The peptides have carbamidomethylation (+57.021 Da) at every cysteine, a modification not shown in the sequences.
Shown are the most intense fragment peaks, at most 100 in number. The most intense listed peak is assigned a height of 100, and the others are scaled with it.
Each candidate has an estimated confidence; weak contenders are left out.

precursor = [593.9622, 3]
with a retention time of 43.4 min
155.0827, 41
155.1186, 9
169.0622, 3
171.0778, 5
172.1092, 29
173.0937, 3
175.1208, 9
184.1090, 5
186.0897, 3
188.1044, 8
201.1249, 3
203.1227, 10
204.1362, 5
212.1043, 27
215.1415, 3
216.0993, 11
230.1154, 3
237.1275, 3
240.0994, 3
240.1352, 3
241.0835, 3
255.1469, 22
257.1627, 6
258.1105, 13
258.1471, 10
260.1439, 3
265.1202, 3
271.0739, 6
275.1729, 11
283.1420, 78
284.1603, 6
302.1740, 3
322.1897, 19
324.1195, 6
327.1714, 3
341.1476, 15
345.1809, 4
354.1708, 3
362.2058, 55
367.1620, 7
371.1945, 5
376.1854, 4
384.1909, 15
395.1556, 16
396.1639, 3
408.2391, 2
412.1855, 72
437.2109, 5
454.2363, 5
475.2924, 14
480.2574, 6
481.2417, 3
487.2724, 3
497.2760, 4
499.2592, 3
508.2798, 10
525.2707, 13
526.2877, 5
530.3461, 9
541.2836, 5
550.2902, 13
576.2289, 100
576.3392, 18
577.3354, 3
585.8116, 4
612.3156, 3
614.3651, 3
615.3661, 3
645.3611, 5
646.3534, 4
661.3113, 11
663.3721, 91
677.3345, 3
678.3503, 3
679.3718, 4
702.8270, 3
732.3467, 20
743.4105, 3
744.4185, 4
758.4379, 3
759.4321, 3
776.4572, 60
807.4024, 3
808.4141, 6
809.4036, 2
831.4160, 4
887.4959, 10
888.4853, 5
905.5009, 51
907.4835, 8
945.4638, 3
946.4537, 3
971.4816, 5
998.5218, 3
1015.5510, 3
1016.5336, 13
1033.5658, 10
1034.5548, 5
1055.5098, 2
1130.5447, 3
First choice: VMKQYGQNVASHDFR
Posterior probability: 0.90
Runners-up: n/a
Mods: none | Calculated monoisotopic mass: 1778.8522 Da | Precursor mass error: +7.0 ppm | Matched intensity: 8% | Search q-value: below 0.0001 | Protein: Egg-specific protein (693022, Q17219) | Position in protein: 450-464 | Taxon: Bombyx mori | Measured neutral mass: 1778.865 Da
Peak annotations: [(175.1208, "y1"), (322.1897, "y2"), (437.2109, "y3"), (661.3113, "y5"), (732.3467, "y6"), (831.4160, "y7"), (945.4638, "y8"), (1130.5447, "y10"), (487.2724, "b4"), (1055.5098, "y9-H2O"), (702.8270, "y12-NH3²⁺"), (345.1809, "b6-H2O²⁺"), (203.1227, "a2")]

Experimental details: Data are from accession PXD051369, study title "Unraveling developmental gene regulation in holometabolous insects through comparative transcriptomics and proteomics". Organism(s): Bombyx mori. Conditions of this sample: material: whole animal; time: egg, freshly laid (white); stage: egg. For digestion, trypsin was used. Measured on Orbitrap Exploris 480 (HCD).